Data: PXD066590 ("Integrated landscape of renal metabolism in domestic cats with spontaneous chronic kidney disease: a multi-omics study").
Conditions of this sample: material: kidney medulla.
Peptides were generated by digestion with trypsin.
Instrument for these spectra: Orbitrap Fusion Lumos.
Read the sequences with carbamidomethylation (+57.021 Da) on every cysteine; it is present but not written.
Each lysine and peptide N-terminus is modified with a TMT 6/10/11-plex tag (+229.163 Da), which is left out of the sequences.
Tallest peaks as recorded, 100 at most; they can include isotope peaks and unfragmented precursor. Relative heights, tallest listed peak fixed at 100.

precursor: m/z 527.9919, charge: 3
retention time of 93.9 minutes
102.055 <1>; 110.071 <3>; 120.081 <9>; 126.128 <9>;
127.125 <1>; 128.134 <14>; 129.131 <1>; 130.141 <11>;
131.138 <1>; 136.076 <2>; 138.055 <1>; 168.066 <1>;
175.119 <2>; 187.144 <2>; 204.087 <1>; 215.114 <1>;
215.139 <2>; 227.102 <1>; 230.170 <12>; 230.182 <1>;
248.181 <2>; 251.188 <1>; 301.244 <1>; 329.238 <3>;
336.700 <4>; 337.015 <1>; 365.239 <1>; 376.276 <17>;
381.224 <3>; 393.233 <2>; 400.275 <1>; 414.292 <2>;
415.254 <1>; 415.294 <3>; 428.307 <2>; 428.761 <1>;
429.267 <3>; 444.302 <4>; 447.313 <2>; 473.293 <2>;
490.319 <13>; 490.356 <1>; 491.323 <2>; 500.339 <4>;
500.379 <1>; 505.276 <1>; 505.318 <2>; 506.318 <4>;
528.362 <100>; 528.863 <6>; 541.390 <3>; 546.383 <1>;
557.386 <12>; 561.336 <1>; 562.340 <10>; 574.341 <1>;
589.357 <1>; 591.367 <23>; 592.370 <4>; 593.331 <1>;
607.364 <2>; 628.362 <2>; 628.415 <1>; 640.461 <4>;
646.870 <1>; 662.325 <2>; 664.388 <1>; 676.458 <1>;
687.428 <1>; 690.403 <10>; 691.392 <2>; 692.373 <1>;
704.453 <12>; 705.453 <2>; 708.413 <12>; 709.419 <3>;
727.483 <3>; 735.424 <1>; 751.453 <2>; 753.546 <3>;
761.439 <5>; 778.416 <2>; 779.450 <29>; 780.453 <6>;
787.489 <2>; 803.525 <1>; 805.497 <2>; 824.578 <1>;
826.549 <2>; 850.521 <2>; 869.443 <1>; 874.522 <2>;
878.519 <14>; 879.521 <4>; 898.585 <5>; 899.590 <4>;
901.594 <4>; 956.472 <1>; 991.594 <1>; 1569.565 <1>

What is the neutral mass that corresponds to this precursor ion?
1580.954 Da, which is the difference m/z − 1.00728 multiplied by 3.

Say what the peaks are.
376.276 is y1 | 490.319 is y2 | 591.367 is y3 | 704.453 is y4 | 803.525 is y5 | 393.233 is b1 | 506.318 is b2 | 607.364 is b3 | 708.413 is b4 | 779.450 is b5 | 878.519 is b6 | 991.594 is b7 | 473.293 is y2-NH3 | 574.341 is y3-NH3 | 687.428 is y4-NH3 | 429.267 is y6-NH3²⁺ | 589.357 is b3-H2O | 690.403 is b4-H2O | 761.439 is b5-H2O | 365.239 is a1 | 751.453 is a5 | 850.521 is a6 | 187.144 is LT-CO internal | 215.139 is LT internal | 136.076 is imm(Y) | 230.170 is intact tag | 126.128 is tag reporter | 127.125 is tag reporter | 128.134 is tag reporter | 129.131 is tag reporter | 130.141 is tag reporter | 131.138 is tag reporter | 491.323 is y2 M+1 | 592.370 is y3 M+1 | 705.453 is y4 M+1 | 709.419 is b4 M+1 | 780.453 is b5 M+1 | 879.521 is b6 M+1

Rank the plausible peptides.
YLTTAVITNK - 0.99
Apparently also in the isolation window: VVLVLAGR, charge 2, m/z 528.36; its peaks: 175.119 is y1 | 428.307 is b2 | 541.390 is b3 | 628.415 is y6 | 640.461 is b4 | 727.483 is y7 | 753.546 is b5 | 824.578 is b6